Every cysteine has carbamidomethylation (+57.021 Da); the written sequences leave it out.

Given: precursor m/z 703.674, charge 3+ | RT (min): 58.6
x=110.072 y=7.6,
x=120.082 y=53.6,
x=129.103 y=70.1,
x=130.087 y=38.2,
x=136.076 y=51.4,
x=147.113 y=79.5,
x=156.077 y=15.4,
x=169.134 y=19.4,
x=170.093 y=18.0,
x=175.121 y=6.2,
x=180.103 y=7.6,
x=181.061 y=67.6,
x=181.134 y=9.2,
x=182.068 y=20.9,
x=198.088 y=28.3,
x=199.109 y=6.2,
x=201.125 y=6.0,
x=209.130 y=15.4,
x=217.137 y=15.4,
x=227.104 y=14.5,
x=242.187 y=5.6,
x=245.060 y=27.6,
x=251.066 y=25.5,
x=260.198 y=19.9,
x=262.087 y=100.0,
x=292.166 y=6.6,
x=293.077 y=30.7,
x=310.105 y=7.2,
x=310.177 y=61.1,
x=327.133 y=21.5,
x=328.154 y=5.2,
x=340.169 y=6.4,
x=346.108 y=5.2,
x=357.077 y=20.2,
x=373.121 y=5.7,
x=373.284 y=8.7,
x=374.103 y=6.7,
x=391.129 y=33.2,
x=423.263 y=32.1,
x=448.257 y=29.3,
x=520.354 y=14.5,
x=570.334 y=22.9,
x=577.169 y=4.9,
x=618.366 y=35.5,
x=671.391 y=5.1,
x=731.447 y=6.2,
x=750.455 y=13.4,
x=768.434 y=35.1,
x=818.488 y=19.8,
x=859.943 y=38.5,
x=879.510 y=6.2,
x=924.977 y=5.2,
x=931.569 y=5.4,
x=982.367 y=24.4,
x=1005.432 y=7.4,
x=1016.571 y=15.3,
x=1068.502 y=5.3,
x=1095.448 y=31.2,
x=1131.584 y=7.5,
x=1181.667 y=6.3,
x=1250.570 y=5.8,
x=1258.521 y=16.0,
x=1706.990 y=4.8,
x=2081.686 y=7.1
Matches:
1. NM(ox)EPETFLDHEMVFLLK (0.99)
Modified residues: oxidation on M2; Monoisotopic mass: 2107.9959 Da; Explained intensity: 45%; Backbone bonds with an ion: 10 of 16; From protein: Mediator of RNA polymerase II transcription subunit 18 (MED18, Q9BUE0); Organism: Homo sapiens; Measured neutral mass: 2108.000 Da; Stretches of unproven order: N1-M2, P4-L8, M12-V13
Fragment assignments: b2 262.09, y1 147.11, y1-H2O 129.10, immonium F 120.08, y14++ 859.94, y1-NH3 130.09, b3 391.13, b2-CH4SO 198.09, b2-NH3 245.06, b3-CH4SO 327.13, y2 260.20, y8 1016.57, y4 520.35, y6 750.46, y3 373.28, immonium H 110.07, y9 1131.58, b3-NH3 374.10, y7 879.51, b3-H2O 373.12, y2-H2O 242.19, int PET 328.15

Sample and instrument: The sample was taken from Homo sapiens. Fragmentation by HCD.